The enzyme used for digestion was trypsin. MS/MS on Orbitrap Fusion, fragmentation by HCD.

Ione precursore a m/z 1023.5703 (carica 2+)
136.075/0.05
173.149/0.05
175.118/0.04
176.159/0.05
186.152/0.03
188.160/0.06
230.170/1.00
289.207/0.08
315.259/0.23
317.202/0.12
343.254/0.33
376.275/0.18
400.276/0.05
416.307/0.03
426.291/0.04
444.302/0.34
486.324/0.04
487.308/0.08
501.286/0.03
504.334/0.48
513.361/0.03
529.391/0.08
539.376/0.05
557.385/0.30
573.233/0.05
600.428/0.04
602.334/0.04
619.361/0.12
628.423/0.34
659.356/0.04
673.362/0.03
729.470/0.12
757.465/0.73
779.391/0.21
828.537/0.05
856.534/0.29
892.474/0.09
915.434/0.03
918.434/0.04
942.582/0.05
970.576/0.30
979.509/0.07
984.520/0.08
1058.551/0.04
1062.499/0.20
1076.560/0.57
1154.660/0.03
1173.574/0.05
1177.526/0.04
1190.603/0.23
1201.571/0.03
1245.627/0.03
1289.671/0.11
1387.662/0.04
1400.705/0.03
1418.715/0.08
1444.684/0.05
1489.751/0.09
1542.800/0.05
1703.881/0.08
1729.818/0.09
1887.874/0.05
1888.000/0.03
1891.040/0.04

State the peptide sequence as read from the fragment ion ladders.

The precursor at m/z 1023.5703 with charge 2+ has a neutral mass of 2045.126 Da.

From a start of water plus a proton (19.018), the y ions read from the C-terminal end:
y1 376.275: +357.257 = K(+229.16)
y2 504.334: +128.059 = Q
y3 619.361: +115.027 = D
y4 779.391: +160.030 = C(+57.02)
y5 892.474: +113.083 = L/I
y6 979.509: +87.035 = S
y7 1076.560: +97.051 = P
y8 1190.603: +114.043 = N
y9 1289.671: +99.068 = V
y10 1418.715: +129.044 = E
y11 1489.751: +71.036 = A
y13 1703.881: +214.130 = a gap that may be L/I + T (this step gives no order)
MH+ - last y ion: 342.25 = L/I with the terminal +229.16

For the b series, read from the N-terminus and start from a proton (1.007):
b1 343.254: +342.247 = L/I with the terminal +229.16
b2 444.302: +101.048 = T
b3 557.385: +113.083 = L/I
b4 628.423: +71.038 = A
b5 757.465: +129.042 = E
b6 856.534: +99.069 = V
b7 970.576: +114.042 = N
b9 1154.660: +184.084 = a gap that may be P + S (this step gives no order)
b 1542.800: +388.140 = a gap, left open
Between the last b ion and the whole peptide (MH+ - H2O): 485.32 = a gap that may be K(+229.16) + Q (this step gives no order)

The match is (+229.16)-ITLAEVNPSLC(+57.02)DQK(+229.16) (calculated mass 2045.123 Da). These steps cannot tell L from I.

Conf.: very strong
What each peak is:
230.170 → cleaved tag
757.465 → b5
1076.560 → y7
504.334 → y2
628.423 → b4
444.302 → b2
343.254 → b1
970.576 → b7
557.385 → b3
856.534 → b6
315.259 → a1
1190.603 → y8
779.391 → y4
376.275 → y1
729.470 → a5
619.361 → y3
1289.671 → y9
892.474 → y5
1489.751 → y11
529.391 → a3
1703.881 → y13
487.308 → y2-NH3
1418.715 → y10
979.509 → y6
942.582 → a7
828.537 → a6
539.376 → b3-H2O
1542.800 → b12
1173.574 → y8-NH3
573.233 → internal PSLC(+57.02)D
486.324 → y2-H2O
426.291 → b2-H2O
1058.551 → y7-H2O
602.334 → y3-NH3
600.428 → a4
416.307 → a2
1154.660 → b9
1400.705 → y10-H2O